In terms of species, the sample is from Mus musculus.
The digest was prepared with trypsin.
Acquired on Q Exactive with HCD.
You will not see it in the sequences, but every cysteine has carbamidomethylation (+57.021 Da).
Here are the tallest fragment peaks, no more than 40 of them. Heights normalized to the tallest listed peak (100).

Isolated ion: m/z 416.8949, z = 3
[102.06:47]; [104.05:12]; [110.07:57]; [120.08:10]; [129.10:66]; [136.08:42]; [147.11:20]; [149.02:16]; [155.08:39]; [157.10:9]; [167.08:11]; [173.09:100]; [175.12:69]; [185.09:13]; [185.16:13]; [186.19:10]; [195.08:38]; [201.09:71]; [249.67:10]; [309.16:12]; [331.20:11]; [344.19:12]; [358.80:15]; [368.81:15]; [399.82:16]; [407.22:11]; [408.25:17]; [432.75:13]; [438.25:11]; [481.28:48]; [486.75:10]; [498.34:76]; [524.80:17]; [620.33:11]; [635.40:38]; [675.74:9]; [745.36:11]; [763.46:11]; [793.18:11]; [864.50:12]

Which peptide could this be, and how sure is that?
  AESPTQHPLLR [confident]

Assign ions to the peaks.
{"173.09": "a2", "498.34": "y4", "201.09": "b2", "175.12": "y1", "110.07": "immonium H", "481.28": "y8^2+", "102.06": "immonium E", "635.40": "y5", "524.80": "y9^2+", "185.09": "internal SP", "432.75": "y7^2+", "864.50": "y7", "167.08": "internal SP-18", "763.46": "y6", "249.67": "y4^2+", "157.10": "internal SP-28"}

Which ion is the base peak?
It is a2 at m/z 173.09: the first 2 residues (AE), charge 1+, minus CO.

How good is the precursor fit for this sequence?
Taking 416.8947 as the calculated m/z, the error equals +0.5 ppm.

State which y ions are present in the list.
y1, y4, y5, y6, y7, y8 and y9.